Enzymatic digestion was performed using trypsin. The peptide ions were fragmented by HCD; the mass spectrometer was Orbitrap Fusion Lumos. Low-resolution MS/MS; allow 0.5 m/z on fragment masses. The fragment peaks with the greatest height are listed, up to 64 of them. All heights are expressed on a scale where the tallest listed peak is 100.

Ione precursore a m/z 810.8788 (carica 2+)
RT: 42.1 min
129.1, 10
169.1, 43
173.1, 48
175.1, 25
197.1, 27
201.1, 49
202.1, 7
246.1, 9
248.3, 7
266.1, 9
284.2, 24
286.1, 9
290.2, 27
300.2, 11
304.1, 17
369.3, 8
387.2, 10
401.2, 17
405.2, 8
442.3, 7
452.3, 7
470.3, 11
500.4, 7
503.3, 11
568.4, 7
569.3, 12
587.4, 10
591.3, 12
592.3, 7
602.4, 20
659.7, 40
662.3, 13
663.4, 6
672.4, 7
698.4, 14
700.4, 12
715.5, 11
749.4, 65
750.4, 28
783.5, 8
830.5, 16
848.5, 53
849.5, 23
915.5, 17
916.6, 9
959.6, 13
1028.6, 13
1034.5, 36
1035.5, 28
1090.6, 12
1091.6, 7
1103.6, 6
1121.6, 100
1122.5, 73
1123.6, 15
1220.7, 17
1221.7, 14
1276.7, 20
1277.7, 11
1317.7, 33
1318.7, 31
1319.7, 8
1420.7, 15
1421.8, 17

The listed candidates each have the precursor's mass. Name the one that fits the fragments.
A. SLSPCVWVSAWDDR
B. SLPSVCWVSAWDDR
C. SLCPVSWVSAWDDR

C
Matched b and y ions: 12 for A, 13 for B and 19 for C.

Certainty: 99%
Fragment annotation: 173.1: a2 | 175.1: y1 | 201.1: b2 | 286.1: b3-H2O | 290.2: y2 | 304.1: b3 | 387.2: y3-H2O | 401.2: b4 | 405.2: y3 | 500.4: b5 | 569.3: b6-H2O | 587.4: b6 | 591.3: y4 | 659.7: y11 2+ | 662.3: y5 | 663.4: y5 isotope | 749.4: y6 | 750.4: y6 isotope | 830.5: y7-H2O | 848.5: y7 | 849.5: y7 isotope | 959.6: b9 | 1034.5: y8 | 1035.5: y8 isotope | 1103.6: y9-H2O | 1121.6: y9 | 1122.5: y9 isotope | 1220.7: y10 | 1221.7: y10 isotope | 1317.7: y11 | 1318.7: y11 isotope | 1420.7: y12